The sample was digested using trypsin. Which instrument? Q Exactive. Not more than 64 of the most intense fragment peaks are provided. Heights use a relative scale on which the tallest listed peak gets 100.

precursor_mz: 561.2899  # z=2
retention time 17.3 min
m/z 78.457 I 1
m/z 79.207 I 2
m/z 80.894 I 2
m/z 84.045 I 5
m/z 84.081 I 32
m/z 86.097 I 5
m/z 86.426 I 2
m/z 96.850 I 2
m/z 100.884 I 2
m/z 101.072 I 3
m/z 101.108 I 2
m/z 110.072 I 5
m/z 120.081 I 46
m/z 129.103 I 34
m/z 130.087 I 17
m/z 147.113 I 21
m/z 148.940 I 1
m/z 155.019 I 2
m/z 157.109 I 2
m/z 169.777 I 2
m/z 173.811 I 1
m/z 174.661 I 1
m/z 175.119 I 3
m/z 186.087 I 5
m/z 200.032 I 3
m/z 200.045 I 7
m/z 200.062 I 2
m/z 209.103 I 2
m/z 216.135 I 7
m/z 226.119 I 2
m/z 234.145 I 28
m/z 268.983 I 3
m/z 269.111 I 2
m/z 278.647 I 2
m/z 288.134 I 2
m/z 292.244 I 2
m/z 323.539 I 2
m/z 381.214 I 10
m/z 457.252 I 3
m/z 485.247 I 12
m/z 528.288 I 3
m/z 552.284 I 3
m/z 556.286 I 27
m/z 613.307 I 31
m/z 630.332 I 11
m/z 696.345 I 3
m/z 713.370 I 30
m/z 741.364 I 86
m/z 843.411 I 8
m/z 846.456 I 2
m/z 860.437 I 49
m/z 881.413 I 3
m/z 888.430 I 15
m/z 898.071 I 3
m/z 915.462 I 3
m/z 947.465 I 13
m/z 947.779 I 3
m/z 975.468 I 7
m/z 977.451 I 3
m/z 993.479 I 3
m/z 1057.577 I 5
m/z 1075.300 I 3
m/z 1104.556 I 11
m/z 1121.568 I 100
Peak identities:
- y1, 147.11
- y2, 234.15
- y3, 381.21
- b5, 485.25
- b6, 556.29
- b6^2, 278.65
- b7, 613.31
- b8, 741.36
- b9, 888.43
- b10, 975.47
- y1-18, 129.10
- y1-17, 130.09
- y2-18, 216.14
- y10-18, 947.47
- a5, 457.25
- a6, 528.29
- a8, 713.37
- a9, 860.44
- parent-18^2, 552.28
- parent, 1121.57
- int. GQ, 186.09
- Imm-E-18, 84.05
- Imm-K-17, 84.08
- Imm-Q, 101.07
- Imm-K, 101.11
- Imm-F, 120.08
Suggested sequence: REAGAAGQFSK 99%
Chemical formula: C47H76N16O16; Theoretical neutral mass: 1120.5625 Da; Mass error: +2.4 ppm; Explained intensity: 83%; Backbone bonds with an ion: 6 of 10; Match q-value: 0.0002; Order not fixed by the main ion series: R1-A5